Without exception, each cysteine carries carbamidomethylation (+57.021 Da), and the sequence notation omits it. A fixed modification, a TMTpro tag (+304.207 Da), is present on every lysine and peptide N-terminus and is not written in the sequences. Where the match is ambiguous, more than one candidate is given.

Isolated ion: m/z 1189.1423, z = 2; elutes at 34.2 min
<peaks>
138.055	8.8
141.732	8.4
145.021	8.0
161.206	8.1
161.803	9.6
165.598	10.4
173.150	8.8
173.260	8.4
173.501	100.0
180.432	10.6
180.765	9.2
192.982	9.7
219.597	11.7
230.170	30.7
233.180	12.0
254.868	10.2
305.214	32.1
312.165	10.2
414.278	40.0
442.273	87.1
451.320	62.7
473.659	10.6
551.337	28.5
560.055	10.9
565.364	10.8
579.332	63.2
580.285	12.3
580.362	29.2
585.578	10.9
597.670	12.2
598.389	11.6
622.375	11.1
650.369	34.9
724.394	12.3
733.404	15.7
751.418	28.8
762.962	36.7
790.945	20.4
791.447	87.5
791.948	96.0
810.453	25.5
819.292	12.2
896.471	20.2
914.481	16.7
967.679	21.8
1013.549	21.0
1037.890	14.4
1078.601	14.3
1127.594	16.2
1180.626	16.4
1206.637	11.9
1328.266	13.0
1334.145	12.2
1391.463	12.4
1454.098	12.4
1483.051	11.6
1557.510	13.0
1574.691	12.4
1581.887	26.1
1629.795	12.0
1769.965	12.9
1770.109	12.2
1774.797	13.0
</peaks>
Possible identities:
#1 HHATYVNNLNVTEEK (almost certain, 99%)
Molecular formula: C92[13C]14H167N25[15N]4O32 | Calculated mass: 2376.2683 Da | Mass error: +0.7 ppm | Explained intensity: 39% | Backbone bonds with an ion: 10 of 14 | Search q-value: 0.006 | Precursor neutral mass: 2376.270 Da
Ions assigned: b1 at 442.27, b2 at 579.33, y1 at 451.32, a1 at 414.28, b3 at 650.37, cleaved tag at 305.21, y2 at 580.36, b4 at 751.42, a2 at 551.34, y4 at 810.45, b6 at 1013.55, b5-H2O at 896.47, b5 at 914.48, p-NH3²⁺ at 1180.63, b7 at 1127.59, b4-H2O at 733.40, a3 at 622.38

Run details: The sample material stems from Rattus norvegicus. Conditions of this sample: material: whole brain. Proteins were cut into peptides with trypsin. Fragmentation was carried out by HCD, with Orbitrap Fusion as the instrument.